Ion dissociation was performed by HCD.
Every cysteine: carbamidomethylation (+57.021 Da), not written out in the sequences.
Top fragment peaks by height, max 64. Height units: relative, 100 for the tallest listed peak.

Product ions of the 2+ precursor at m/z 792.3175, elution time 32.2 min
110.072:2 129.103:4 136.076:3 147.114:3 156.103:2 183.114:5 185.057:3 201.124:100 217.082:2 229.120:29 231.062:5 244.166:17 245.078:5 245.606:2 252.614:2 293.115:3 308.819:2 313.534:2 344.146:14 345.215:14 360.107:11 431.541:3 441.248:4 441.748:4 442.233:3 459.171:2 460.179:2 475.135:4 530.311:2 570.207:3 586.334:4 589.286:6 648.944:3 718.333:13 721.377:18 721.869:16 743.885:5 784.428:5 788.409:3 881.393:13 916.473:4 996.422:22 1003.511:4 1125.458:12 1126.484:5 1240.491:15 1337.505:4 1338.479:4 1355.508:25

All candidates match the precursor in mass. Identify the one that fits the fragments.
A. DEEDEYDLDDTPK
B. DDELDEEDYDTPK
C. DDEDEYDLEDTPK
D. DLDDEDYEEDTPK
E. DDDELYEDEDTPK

Best fit: D
The b and y ions that match come to 4 for A, 6 for B, 7 for C, 13 for D and 7 for E.

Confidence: very high
Fragment matches: 147.114 y1 | 244.166 y2 | 345.215 y3 | 589.286 y5 | 718.333 y6 | 881.393 y7 | 996.422 y8 | 1125.458 y9 | 1240.491 y10 | 1355.508 y11 | 229.120 b2 | 344.146 b3 | 459.171 b4 | 129.103 y1-H2O | 442.233 y4-H2O | 1337.505 y11-H2O | 1338.479 y11-NH3 | 570.207 b5-H2O | 201.124 a2 | 217.082 internal DT | 231.062 internal DD | 245.078 internal DE | 293.115 internal YE | 360.107 internal DDE | 475.135 internal DDED | 136.076 immonium Y